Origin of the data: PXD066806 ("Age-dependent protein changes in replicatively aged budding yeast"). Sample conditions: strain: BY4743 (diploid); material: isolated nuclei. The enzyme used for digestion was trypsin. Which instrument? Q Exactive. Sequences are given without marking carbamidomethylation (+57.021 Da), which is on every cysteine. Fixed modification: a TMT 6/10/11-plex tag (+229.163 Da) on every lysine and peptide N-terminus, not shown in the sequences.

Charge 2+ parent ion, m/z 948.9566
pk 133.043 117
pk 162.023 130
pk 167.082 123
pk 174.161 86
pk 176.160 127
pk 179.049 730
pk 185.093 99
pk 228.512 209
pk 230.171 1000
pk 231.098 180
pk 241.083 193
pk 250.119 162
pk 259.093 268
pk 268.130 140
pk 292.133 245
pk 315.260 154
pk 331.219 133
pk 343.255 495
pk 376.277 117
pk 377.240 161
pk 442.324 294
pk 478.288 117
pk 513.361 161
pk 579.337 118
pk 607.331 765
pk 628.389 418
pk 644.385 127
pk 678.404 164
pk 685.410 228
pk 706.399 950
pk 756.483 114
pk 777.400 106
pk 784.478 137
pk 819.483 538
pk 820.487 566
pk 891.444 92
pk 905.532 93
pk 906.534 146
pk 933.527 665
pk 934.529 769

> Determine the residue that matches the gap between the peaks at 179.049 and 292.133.
It works out to 113.084, which fits leucine or isoleucine (L/I) (residue mass 113.084).

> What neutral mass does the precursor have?
From (m/z − 1.00728) × 2 we get 1895.899 Da.

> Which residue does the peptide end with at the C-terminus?
The residue is cysteine (C).

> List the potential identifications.
TFEVINPSTEEEIC, confident

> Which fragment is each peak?
179.049 -> y1 | 292.133 -> y2 | 331.219 -> b1 | 478.288 -> b2 | 607.331 -> b3 | 706.399 -> b4 | 819.483 -> b5 | 933.527 -> b6 | 579.337 -> a3 | 678.404 -> a4 | 905.532 -> a6 | 133.043 -> immonium C(cam) | 230.171 -> intact tag | 820.487 -> b5 iso1 | 934.529 -> b6 iso1

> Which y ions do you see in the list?
y1 and y2.

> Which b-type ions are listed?
b1, b2, b3, b4, b5 and b6.